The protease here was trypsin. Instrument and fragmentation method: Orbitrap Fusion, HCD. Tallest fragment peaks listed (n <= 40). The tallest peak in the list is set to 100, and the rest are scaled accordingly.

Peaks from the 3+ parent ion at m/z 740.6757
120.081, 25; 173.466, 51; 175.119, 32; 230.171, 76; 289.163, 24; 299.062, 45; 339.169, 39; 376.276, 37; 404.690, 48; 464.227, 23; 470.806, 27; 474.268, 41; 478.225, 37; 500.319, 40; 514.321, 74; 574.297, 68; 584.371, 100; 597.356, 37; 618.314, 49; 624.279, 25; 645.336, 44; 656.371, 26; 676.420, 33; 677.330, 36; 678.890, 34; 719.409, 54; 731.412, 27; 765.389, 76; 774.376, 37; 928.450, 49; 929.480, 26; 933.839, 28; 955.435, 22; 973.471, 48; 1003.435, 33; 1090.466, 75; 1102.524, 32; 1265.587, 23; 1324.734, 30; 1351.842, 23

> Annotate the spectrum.
mz,ion
175.119,y1
574.297,y6
645.336,y7
774.376,y8
973.471,y10
1102.524,y11
1265.587,y12
677.330,b3
339.169,b3²⁺
404.690,b4²⁺
955.435,b5
478.225,b5²⁺
624.279,b7²⁺
120.081,immonium F
230.171,whole tag

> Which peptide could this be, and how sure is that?
(tmt)-M(ox)YHMFYEAQEAPAGSSR, 0.99

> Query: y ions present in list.
y1, y6, y7, y8, y10, y11 and y12.

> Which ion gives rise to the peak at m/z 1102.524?
The ion y11 accounts for m/z 1102.524: the last 11 residues (EAQEAPAGSSR), charge 1+.

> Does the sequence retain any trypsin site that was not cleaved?
No site was missed.

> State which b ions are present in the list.
b3, b4, b5 and b7.